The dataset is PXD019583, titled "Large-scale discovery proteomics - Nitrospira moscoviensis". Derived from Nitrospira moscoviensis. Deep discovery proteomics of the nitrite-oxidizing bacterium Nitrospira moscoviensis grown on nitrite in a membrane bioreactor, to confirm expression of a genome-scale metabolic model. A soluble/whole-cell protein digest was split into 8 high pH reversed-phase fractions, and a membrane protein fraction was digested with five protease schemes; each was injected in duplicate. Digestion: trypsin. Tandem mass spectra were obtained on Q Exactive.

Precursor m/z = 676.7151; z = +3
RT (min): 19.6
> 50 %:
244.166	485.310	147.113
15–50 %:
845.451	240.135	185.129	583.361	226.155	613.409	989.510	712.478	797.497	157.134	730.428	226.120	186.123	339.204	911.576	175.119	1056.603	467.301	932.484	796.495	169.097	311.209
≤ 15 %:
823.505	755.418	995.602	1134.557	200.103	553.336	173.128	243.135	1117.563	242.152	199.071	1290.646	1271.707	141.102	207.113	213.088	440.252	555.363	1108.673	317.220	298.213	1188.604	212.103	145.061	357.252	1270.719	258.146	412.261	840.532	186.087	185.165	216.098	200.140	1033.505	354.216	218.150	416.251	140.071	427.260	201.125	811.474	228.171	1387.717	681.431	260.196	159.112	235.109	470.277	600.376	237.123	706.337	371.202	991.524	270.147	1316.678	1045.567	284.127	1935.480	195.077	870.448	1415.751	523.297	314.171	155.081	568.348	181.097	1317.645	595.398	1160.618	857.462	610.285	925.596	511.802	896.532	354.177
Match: VDRVLFDSGQAQVKPAGLK (99%)
Modified residues: none; Elemental formula: C90H150N26O27; Mass error: +3.5 ppm; Share of listed intensity explained: 40%; Backbone bonds with an ion: 15 of 18; Organism: Nitrospira moscoviensis; Measured neutral mass: 2027.123 Da; Termini: one end was not made by the enzyme; Order not fixed by the main ion series: V1-R3, P15-A16
Ion assignments:
  485.31 y5+
  147.11 y1+
  845.45 b7+
  583.36 b5+
  613.41 y6+
  989.51 b9+
  712.48 y7+
  730.43 b6+
  226.12 internal PAG
  339.20 internal PAGL
  911.58 y9+
  932.48 b8+
  823.51 y8-NH3+
  1117.56 b10+
  242.15 internal AGL
  555.36 a5+
  317.22 y3+
  1188.60 b11+
  412.26 y8-NH3++
  840.53 y8+
  354.22 internal KPAG
  260.20 y2+
  159.11 y3++
  470.28 b4+
  371.20 b3+
  1316.68 b12+
  1415.75 b13+
  1160.62 a11+
  511.80 y10-NH3++
  354.18 b3-NH3+